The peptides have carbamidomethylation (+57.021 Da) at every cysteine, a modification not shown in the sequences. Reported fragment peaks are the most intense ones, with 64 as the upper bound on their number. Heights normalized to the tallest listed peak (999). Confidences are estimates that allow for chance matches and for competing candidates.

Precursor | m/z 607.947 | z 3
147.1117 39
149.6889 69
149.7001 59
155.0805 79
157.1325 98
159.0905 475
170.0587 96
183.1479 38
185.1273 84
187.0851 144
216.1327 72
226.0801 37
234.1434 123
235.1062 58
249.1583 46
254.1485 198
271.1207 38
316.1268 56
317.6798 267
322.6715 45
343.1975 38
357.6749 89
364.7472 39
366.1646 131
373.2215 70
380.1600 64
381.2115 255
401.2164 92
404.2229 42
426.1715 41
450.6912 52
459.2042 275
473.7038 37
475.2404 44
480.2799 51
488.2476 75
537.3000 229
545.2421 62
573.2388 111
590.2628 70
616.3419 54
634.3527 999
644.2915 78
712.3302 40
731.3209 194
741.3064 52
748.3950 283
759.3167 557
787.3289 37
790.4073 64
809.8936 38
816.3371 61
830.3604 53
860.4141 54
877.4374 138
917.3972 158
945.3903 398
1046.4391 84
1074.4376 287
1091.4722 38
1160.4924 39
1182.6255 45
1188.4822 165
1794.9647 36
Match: D[-18.0106]GDRFWWENPGVFSK
Assignment confidence: 0.45
Next best: DGD[-18.0106]RFWWENPGVFSK, 0.45
Same sequence; the site is what is uncertain.
Protein match: Myeloperoxidase (Mpo, P11247); Position in protein: 648-662; Measured neutral mass: 1820.819 Da
Peak labels, taking the likeliest candidate: 147.11 is y(1), 234.14 is y(2), 381.21 is y(3), 480.28 is y(4), 537.30 is y(5), 634.35 is y(6), 317.68 is y(6)²⁺, 748.40 is y(7), 877.44 is y(8), 426.17 is b(4), 573.24 is b(5), 759.32 is b(6), 380.16 is b(6)²⁺, 945.39 is b(7), 1074.44 is b(8), 1188.48 is b(9), 216.13 is y(2)-H2O, 616.34 is y(6)-H2O, 860.41 is y(8)-NH3, 741.31 is b(6)-H2O, 545.24 is a(5), 731.32 is a(6), 917.40 is a(7), 1046.44 is a(8), 1160.49 is a(9), 155.08 is PG internal, 235.11 is FS internal, 254.15 is PGV internal, 316.13 is WE internal, 401.22 is PGVF internal, 488.25 is PGVFS internal, 159.09 is imm. W

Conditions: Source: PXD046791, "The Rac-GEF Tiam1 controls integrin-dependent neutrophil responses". The biological source of the sample is Mus musculus. The study asks how the Rac-GEF Tiam1 controls neutrophil adhesion, migration and effector responses. Proteins binding nucleotide-free GST-Rac1-G15A were pulled down from fMLP-stimulated wild type and Tiam1 knockout mouse neutrophils and identified by mass spectrometry. Experimental condition: material: neutrophils; treatment: fMLP; bait GST-Rac1-G15A; extract: GST-Rac1-G15A pull-down, high-pH reversed-phase fractions. Proteins were subjected to digestion with trypsin. Spectra were recorded on Orbitrap Fusion Lumos using HCD fragmentation.